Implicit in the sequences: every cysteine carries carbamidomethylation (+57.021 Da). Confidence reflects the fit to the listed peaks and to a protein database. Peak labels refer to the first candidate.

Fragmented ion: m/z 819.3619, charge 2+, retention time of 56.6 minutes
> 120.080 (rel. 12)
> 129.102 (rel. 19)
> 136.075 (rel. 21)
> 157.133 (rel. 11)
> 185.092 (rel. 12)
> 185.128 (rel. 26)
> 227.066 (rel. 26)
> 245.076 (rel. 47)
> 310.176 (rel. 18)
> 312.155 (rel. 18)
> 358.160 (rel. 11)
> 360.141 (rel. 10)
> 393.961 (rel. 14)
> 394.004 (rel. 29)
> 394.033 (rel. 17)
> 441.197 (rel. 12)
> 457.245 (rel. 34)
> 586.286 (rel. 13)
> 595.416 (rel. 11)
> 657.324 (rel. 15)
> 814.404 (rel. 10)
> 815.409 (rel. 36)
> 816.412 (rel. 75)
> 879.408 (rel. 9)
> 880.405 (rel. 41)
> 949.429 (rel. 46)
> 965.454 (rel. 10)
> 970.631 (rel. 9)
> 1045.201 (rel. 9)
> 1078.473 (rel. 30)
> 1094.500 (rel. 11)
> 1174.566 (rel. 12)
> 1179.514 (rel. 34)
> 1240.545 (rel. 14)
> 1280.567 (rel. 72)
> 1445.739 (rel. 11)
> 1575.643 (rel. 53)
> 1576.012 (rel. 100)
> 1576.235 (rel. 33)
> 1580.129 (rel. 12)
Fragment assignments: immonium F 120.08, y1-H2O 129.10, immonium Y 136.08, b2-H2O 227.07, b2 245.08, y2 310.18, b3 358.16, internal TEE 360.14, b4-H2O 441.20, y3 457.25, y4 586.29, y5 657.32, y7 949.43, y8 1078.47, y9 1179.51, y10 1280.57
Candidate peptides: {"EDITTEEYAEFYK": "99%"}
Mods: none
Mass error: -3.2 ppm
Share of listed intensity explained: 42%
Bond coverage: 9 of 12

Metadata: Organism of origin: Schistosoma mansoni. Sample conditions: material: esophageal fragment of adult worm; time: adult, 45 days after mouse infection. Protein cleavage by trypsin. Measurements were performed with Q Exactive HF as the instrument.